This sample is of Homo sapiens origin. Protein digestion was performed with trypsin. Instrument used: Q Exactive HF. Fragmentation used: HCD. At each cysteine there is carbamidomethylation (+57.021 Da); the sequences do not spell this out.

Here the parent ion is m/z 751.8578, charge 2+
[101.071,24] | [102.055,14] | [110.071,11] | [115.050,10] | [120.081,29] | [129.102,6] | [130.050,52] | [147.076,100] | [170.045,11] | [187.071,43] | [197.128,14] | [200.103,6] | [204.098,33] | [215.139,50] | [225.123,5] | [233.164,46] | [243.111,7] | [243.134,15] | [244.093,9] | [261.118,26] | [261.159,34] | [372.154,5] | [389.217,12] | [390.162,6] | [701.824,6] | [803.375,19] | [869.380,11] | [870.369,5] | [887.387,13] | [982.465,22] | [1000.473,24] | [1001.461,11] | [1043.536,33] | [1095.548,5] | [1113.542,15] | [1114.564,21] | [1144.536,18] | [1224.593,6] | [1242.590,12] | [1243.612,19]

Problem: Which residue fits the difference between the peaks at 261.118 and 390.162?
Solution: Observed difference: 129.044. Matching residue: glutamate (E). Residue mass: 129.043.

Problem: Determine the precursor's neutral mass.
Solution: A neutral mass of 1501.701 Da follows from (m/z − 1.00728) × 2.

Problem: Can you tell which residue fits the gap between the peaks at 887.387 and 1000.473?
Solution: Observed 113.086, residue mass 113.084, matched to leucine or isoleucine (L/I).

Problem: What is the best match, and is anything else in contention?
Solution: EIETYHNLLEGGQ
ID confidence: confident

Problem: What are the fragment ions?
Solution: 101.071 = imm(Q); 102.055 = a1; 110.071 = imm(H); 115.050 = internal GG; 130.050 = y1-NH3; 147.076 = y1; 187.071 = y2-NH3; 204.098 = y2; 215.139 = a2; 225.123 = b2-H2O; 243.134 = b2; 244.093 = y3-NH3; 261.118 = y3; 372.154 = y4-H2O; 390.162 = y4; 869.380 = b7-H2O; 870.369 = b7-NH3; 887.387 = b7; 982.465 = b8-H2O; 1000.473 = b8; 1095.548 = b9-H2O; 1113.542 = b9; 1224.593 = b10-H2O; 1242.590 = b10